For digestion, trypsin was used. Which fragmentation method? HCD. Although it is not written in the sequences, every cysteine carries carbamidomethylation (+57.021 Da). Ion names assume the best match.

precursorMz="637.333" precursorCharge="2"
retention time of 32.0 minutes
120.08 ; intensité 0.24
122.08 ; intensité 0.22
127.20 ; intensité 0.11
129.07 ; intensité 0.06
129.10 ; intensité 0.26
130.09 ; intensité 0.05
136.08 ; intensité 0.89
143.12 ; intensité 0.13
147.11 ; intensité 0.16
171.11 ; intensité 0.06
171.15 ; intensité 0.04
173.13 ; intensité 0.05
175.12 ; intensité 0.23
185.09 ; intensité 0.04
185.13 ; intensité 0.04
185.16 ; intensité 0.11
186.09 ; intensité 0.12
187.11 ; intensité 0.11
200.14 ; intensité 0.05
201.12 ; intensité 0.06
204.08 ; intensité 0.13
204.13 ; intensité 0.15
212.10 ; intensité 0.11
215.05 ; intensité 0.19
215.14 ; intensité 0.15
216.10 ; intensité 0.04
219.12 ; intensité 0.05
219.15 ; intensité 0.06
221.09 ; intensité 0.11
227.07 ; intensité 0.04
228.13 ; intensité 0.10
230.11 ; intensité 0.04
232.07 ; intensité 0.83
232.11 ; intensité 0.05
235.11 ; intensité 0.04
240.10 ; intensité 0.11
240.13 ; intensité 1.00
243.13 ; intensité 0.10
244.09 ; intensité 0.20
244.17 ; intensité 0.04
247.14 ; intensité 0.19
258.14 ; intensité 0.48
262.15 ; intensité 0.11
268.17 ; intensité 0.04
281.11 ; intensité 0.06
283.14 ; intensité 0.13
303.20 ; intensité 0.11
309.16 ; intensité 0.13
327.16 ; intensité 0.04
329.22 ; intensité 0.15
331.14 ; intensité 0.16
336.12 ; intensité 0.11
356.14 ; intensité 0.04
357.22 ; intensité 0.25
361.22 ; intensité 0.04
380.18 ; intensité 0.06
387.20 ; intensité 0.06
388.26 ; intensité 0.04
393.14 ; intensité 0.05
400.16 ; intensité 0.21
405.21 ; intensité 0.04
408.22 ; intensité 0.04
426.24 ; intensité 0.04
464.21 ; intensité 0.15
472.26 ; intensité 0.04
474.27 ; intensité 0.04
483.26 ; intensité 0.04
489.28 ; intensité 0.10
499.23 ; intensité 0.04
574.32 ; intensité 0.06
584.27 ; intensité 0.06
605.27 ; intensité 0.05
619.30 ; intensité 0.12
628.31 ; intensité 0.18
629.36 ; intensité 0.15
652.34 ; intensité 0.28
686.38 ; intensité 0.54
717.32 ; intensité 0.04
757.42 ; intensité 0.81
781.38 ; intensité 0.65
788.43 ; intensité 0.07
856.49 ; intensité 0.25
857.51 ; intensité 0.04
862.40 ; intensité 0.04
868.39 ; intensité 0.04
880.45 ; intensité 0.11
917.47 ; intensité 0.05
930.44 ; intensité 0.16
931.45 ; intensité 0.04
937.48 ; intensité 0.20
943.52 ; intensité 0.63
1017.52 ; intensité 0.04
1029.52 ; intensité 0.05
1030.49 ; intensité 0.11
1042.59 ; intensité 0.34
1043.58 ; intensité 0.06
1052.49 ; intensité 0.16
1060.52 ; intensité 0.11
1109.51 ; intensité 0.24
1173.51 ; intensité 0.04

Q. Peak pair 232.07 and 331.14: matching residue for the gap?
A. That is a gap of 99.07, so it matches valine (V) (residue mass 99.07).

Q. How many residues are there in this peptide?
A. Length: 13 residues.

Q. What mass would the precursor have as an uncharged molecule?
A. The calculation (m/z − 1.00728) × 2 returns 1272.651 Da.

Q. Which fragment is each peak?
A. 240.13 (int. SVA-H2O) | 232.07 (b_2) | 757.42 (y_8) | 943.52 (y_10) | 686.38 (y_7) | 258.14 (int. SVA) | 1042.59 (y_11) | 129.10 (y_1-H2O) | 856.49 (y_9) | 357.22 (int. VSVA) | 400.16 (b_4-H2O) | 331.14 (b_3) | 147.11 (y_1) | 204.13 (y_2) | 629.36 (y_6) | 309.16 (int. PTQ-H2O) | 204.08 (a_2) | 187.11 (y_2-NH3) | 303.20 (y_3) | 228.13 (int. VAG) | 130.09 (y_1-NH3) | 483.26 (int. PTQVG) | 327.16 (int. PTQ) | 499.23 (b_5-H2O) | 426.24 (int. PTQV) | 472.26 (y_10^2+)

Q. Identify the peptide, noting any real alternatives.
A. ACVSVAGPTQVGK
Estimated probability: 0.99

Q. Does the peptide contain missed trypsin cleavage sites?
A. There are none.

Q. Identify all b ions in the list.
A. b2 and b3.